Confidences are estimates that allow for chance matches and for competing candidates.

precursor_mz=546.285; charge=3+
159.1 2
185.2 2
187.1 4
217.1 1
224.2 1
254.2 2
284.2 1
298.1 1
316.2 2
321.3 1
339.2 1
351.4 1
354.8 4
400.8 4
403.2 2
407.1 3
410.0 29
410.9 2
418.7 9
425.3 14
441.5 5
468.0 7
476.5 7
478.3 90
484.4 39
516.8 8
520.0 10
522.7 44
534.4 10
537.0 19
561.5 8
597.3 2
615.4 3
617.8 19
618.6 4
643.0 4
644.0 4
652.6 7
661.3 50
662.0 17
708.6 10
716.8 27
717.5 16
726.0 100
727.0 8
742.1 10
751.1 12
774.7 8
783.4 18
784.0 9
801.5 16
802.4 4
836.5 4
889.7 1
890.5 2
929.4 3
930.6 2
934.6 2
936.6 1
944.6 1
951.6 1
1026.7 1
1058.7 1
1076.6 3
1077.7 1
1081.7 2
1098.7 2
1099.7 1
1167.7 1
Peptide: ADESK[+8.0142]FDQFK[+8.0142]GNVK[+8.0142] (prob. 99%)
PTMs: a heavy SILAC label on K5, a heavy SILAC label on K10 and a heavy SILAC label on K14; Molecular formula: C53[13C]18H109N13[15N]6O24; Cleavages seen: 11 of 13; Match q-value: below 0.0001; Neutral mass: 1635.833 Da; Order not fixed by the main ion series: G11-V13
Assigned peaks: 187.1 [b2] | 316.2 [b3] | 354.8 [y6 2+] | 403.2 [b4] | 425.3 [y4] | 441.5 [y11 3+] | 476.5 [y8 2+] | 484.4 [y12 3+] | 522.7 [y13 3+] | 561.5 [y5] | 617.8 [y10 2+] | 652.6 [y11-H2O 2+] | 661.3 [y11 2+] | 708.6 [y6] | 726.0 [y12 2+] | 742.1 [b13 2+] | 774.7 [y13-H2O 2+] | 783.4 [y13 2+ or b7-H2O] | 801.5 [b7] | 802.4 [b7 isotope] | 836.5 [y7] | 929.4 [b8] | 951.6 [y8] | 1076.6 [b9] | 1077.7 [b9 isotope] | 1098.7 [y9] | 1099.7 [y9 isotope]

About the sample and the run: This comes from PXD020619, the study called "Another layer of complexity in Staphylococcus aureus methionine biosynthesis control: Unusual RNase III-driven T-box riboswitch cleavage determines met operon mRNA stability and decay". This one is from Staphylococcus aureus subsp. aureus str. Newman. Experimental condition: strain: Newman; material: cells; medium: chemically defined medium without methionine; treatment: methionine addition after methionine deprivation; dose: 10 mM methionine. The digesting enzyme was trypsin. The fragment scans are low resolution (about ±0.5 m/z).